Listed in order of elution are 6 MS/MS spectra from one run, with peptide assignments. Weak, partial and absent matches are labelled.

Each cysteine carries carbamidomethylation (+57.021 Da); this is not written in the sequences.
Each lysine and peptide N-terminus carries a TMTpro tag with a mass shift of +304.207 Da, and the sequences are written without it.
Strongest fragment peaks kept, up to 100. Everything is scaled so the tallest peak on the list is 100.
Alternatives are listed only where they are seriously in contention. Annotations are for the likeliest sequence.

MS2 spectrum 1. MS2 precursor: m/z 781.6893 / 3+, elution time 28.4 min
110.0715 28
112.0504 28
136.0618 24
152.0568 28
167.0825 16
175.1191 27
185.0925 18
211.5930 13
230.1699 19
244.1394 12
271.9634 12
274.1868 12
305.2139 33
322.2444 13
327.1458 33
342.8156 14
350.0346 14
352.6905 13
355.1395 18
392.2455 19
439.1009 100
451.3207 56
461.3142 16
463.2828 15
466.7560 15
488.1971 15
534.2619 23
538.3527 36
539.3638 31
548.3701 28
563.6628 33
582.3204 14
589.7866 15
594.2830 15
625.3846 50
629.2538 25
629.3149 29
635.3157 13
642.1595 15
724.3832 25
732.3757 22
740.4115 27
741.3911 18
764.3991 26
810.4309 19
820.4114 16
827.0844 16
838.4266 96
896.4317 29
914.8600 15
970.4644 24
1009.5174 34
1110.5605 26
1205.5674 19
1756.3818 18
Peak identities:
305.2139 whole tag
392.2455 b1
451.3207 y1
463.2828 b2
534.2619 y7^2+
538.3527 y2
625.3846 y3
724.3832 b5
740.4115 y4
810.4309 a6
820.4114 b6-H2O
838.4266 b6
970.4644 y6
Likeliest peptide: SASSSNPSSS(+79.97)PDDDSSK
Confidence: weak
Could also be: SASSSNPSS(+79.97)SPDDDSSK - very weak; SASSSNPS(+79.97)SSPDDDSSK - very weak
These differ only in where the modification sits.

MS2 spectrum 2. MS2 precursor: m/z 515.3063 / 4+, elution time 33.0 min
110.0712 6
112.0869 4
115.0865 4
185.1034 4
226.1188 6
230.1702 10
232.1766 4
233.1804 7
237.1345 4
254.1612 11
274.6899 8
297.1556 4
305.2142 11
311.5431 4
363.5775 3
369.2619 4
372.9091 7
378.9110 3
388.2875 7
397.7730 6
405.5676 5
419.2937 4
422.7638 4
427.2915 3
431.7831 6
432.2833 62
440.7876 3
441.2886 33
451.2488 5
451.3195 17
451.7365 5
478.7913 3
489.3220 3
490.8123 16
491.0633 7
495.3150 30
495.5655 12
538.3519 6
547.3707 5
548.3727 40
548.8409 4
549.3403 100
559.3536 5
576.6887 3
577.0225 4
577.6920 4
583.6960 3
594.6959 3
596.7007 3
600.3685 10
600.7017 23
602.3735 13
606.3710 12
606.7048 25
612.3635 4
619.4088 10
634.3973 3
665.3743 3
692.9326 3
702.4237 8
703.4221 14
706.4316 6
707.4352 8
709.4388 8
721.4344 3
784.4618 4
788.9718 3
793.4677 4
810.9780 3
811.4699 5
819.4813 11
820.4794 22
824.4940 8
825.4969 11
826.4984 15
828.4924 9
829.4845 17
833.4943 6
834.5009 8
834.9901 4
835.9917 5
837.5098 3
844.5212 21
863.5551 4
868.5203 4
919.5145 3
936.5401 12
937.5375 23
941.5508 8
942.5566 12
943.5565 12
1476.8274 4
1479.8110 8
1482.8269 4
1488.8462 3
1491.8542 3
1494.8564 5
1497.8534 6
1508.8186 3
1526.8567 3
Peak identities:
112.0869 Imm-R-NH3
274.6899 y2^2+
297.1556 internal PQA
305.2142 whole tag
369.2619 b1^2+
397.7730 b2^2+
405.5676 b5^3+
422.7638 y5^2+
432.2833 b3-H3PO4^2+
451.3195 y1
490.8123 precursor-H3PO4^4+
491.0633 precursor-H3PO4^4+ iso1
548.3727 y2
549.3403 y7^2+
612.3635 y9-H3PO4^2+
619.4088 y3
844.5212 y5
863.5551 b3-H3PO4
Likeliest peptide: KGS(+79.97)PRPQAPK
Confidence: very strong
Mass error: -0.4 ppm; Order taken from the database: P4-R5, P6-Q7

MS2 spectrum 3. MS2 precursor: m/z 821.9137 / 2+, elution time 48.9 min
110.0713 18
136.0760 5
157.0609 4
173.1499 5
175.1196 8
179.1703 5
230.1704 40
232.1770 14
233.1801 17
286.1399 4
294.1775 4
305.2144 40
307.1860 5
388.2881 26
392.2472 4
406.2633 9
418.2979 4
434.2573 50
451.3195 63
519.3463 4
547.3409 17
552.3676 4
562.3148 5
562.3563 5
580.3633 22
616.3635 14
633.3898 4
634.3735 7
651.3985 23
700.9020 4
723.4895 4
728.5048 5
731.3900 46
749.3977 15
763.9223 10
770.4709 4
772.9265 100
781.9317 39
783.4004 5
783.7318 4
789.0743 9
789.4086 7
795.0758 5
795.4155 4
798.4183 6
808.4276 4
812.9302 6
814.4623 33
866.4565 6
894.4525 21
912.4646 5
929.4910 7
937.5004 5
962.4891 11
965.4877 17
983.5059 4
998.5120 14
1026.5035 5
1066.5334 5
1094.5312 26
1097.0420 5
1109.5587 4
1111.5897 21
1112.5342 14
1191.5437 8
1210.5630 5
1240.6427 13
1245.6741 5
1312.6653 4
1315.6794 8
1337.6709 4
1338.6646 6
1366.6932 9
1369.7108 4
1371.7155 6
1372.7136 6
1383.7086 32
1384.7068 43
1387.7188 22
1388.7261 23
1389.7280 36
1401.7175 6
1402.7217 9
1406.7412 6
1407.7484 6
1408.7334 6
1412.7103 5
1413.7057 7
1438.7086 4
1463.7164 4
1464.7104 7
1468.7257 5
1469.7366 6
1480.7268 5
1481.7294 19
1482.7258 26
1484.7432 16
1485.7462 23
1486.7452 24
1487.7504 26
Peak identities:
136.0760 Imm-Y
305.2144 whole tag
406.2633 a1
434.2573 b1
451.3195 y1
519.3463 a2
547.3409 b2
562.3563 y2-H2O
580.3633 y2
616.3635 b3-H3PO4
633.3898 y3-H2O
634.3735 y3-NH3
651.3985 y3
731.3900 b4-H3PO4
772.9265 precursor-H3PO4^2+
814.4623 y4
894.4525 b5-H3PO4
912.4646 y5-NH3
929.4910 y5
965.4877 b6-H3PO4
998.5120 y6-H3PO4
1094.5312 b7-H3PO4
1111.5897 y7-H3PO4
Likeliest peptide: ELS(+79.97)DYAEK
Confidence: very strong
Mass error: -1.2 ppm; Order taken from the database: none

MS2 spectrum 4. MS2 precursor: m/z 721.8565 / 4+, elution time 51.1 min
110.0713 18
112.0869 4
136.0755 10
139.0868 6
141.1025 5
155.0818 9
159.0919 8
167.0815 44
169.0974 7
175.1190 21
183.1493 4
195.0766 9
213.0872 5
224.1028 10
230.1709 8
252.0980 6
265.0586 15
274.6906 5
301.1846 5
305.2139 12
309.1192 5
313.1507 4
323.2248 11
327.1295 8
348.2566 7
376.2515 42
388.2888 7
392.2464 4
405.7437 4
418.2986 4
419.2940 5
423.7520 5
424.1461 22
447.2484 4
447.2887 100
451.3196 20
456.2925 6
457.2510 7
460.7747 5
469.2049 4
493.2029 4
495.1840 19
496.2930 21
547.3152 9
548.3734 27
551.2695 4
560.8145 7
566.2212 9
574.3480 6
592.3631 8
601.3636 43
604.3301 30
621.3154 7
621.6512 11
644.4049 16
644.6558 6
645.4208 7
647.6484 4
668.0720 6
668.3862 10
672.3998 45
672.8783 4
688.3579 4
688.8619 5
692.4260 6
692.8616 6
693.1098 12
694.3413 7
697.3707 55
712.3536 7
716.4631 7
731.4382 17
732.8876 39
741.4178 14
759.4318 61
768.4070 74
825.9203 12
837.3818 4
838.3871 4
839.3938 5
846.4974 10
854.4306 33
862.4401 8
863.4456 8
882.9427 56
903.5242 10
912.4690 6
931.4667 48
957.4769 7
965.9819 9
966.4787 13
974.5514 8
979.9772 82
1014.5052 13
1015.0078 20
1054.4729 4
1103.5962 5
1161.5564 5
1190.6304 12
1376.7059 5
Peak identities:
112.0869 Imm-R-NH3
141.1025 internal AP-CO
155.0818 internal PG
159.0919 Imm-W
169.0974 internal AP
175.1190 y1
265.0586 internal PS(+79.97)
305.2139 whole tag
313.1507 internal PGAS
327.1295 internal PGGD
348.2566 a1
376.2515 b1
419.2940 a2
423.7520 y8-NH3^2+
447.2887 b2
456.2925 y4
460.7747 y9^2+
469.2049 internal PGGDAA
496.2930 y10^2+
560.8145 y11^2+
601.3636 b4
604.3301 y12^2+
621.3154 y19^3+
621.6512 y19^3+ iso1
644.4049 a5
672.3998 b5
688.3579 y13-H2O^2+
688.8619 y13-NH3^2+
692.4260 y6-NH3
697.3707 y13^2+
731.4382 a6
732.8876 y14^2+
741.4178 b6-H2O
759.4318 b6
768.4070 y15^2+
825.9203 y16^2+
846.4974 y8-NH3
854.4306 y17^2+
882.9427 y18^2+
903.5242 y9-NH3
931.4667 y19^2+
965.9819 y20-H3PO4^2+
966.4787 y20-H3PO4^2+ iso1
974.5514 y10-NH3
1014.5052 y21-H3PO4^2+
1015.0078 y21-H3PO4^2+ iso1
1103.5962 y11-NH3
1190.6304 y12-NH3
1376.7059 y13-NH3
Likeliest peptide: AAPGASPS(+79.97)PGGDAAWSEAGPGPRPLAR
Confidence: very strong
Mass error: -0.7 ppm; Order taken from the database: P3-G4, P7-S8, G19-R23, P24-A26

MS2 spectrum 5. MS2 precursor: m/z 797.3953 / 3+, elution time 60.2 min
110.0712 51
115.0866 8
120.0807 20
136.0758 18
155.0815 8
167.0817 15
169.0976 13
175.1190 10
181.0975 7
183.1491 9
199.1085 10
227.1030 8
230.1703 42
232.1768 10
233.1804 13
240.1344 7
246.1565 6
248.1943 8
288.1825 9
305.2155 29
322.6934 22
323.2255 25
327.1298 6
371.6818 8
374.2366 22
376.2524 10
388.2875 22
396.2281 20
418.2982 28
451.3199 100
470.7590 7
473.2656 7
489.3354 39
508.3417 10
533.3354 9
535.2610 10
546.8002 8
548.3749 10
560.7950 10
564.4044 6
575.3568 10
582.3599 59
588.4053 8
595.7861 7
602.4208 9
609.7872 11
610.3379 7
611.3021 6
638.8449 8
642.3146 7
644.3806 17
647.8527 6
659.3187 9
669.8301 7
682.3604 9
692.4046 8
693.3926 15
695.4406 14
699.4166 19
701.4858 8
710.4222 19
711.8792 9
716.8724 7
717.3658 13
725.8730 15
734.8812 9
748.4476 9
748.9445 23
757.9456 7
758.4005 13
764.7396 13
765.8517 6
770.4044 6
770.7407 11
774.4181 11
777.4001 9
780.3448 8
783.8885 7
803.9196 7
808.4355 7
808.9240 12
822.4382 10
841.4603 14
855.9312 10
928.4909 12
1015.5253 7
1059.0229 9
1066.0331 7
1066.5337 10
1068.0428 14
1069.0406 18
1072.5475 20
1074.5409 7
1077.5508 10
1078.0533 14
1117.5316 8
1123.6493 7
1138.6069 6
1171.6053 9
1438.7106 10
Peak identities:
120.0807 Imm-F
288.1825 b2^2+
305.2155 whole tag
322.6934 b3-H3PO4^2+
371.6818 b3^2+
396.2281 b4-H3PO4^2+
451.3199 y1
535.2610 b6-H2O^2+
560.7950 b7-H3PO4^2+
575.3568 b2
582.3599 y2
609.7872 b7^2+
610.3379 b8-H3PO4^2+
638.8449 b9-H3PO4^2+
644.3806 b3-H3PO4
659.3187 b8^2+
682.3604 b10-H3PO4^2+
692.4046 y3-H2O
693.3926 y3-NH3
710.4222 y3
725.8730 b11-H3PO4^2+
765.8517 b11-H2O^2+
841.4603 y4
928.4909 y5
1015.5253 y6
1072.5475 y7
1171.6053 y8
Likeliest peptide: NRS(+79.97)FPTMVGSSMQMK as its M+1 isotope
Confidence: very strong
Order taken from the database: N1-R2, F4-M7

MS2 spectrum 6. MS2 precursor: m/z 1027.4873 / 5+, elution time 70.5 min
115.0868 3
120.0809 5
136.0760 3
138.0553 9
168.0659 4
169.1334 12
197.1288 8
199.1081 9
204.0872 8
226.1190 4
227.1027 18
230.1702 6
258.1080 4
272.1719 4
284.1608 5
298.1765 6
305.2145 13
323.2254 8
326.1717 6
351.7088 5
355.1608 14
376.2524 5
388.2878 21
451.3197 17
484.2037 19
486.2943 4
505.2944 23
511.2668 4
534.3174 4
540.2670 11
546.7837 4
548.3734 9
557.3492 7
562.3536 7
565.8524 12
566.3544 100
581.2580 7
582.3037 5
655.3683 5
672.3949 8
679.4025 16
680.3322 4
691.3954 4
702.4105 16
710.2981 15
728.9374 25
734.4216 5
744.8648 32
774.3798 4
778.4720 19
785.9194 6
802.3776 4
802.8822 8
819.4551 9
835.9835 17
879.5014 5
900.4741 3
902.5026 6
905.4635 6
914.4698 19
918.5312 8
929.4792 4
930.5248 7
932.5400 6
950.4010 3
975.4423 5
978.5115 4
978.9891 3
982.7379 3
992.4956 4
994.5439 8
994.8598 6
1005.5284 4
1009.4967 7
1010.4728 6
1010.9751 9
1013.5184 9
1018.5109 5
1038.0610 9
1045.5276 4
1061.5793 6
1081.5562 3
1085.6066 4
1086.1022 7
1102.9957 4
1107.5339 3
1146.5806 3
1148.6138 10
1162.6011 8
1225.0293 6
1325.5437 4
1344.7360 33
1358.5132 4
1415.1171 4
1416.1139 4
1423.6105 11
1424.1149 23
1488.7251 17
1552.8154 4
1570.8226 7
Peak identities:
120.0809 Imm-F
272.1719 y2
298.1765 internal SIP
305.2145 whole tag
326.1717 internal PEV
376.2524 b1
505.2944 b2
540.2670 internal PEVVD
557.3492 b5-H2O^2+
566.3544 b5^2+
655.3683 y5-NH3
672.3949 y5
679.4025 b7^2+
728.9374 b8^2+
744.8648 y12^2+
778.4720 b9^2+
802.3776 y13^2+
802.8822 y13^2+ iso1
835.9835 b10^2+
879.5014 b11^2+
918.5312 y7
994.5439 b13^2+
1010.4728 y17^2+
1010.9751 y17^2+ iso1
1038.0610 b14^2+
1085.6066 b15-H2O^2+
1086.1022 b15-H2O^2+ iso1
1162.6011 y9
1325.5437 y23-H3PO4^2+
1423.6105 y25-H3PO4^2+
1424.1149 y25-H3PO4^2+ iso1
1488.7251 y12
Likeliest peptide: AEPPKPEVVDSTESIPVS(+79.97)DEDSDAMVDDPNDEDFVPFRPR as its M+2 isotope
Confidence: weak
Could also be: AEPPKPEVVDSTESIPVSDEDS(+79.97)DAMVDDPNDEDFVPFRPR as its M+2 isotope - very weak
These differ only in where the modification sits.

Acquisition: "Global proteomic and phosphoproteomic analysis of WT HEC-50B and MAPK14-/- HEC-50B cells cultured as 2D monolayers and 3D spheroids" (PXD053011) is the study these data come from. The sample was prepared from Homo sapiens. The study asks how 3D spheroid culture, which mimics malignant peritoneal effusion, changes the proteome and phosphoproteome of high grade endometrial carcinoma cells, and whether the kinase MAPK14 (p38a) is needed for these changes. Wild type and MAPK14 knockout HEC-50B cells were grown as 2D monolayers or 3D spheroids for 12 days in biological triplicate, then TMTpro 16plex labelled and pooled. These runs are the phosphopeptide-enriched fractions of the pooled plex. Proteolytic enzyme: trypsin. Which instrument and fragmentation? Orbitrap Exploris 480 and HCD.